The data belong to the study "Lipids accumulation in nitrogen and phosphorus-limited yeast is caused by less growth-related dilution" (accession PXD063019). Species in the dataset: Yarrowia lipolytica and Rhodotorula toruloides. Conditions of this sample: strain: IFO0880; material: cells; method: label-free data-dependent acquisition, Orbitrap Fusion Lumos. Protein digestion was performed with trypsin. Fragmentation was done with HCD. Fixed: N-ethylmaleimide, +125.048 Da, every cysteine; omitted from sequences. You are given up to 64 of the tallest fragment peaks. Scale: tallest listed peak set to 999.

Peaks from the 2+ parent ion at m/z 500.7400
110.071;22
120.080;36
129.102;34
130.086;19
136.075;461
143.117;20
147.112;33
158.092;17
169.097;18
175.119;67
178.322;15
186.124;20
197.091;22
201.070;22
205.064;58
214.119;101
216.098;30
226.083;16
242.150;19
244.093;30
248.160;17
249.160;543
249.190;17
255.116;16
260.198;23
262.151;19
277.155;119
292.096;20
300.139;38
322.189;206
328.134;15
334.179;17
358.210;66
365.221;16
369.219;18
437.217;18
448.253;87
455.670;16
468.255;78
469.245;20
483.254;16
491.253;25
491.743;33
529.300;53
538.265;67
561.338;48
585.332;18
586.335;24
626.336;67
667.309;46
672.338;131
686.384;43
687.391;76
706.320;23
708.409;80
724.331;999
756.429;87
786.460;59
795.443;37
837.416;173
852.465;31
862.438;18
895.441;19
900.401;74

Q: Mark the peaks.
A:
175.119	y1 +R
322.189	y2 +F
437.217	y3 +D
538.265	y4 +T
667.309	y5 +E
724.331	y6 +G
837.416	y7 +L
277.155	b2 +YL
334.179	b3 +G
158.092	y1-NH3
706.320	y6-H2O
249.160	a2
491.743	precursor-H2O++
120.080	imm F
136.075	imm Y

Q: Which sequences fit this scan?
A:
- YLGETDFR, probability 0.99

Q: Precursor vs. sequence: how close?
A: The calculated m/z equals 500.7404; accordingly, the error equals -0.7 ppm.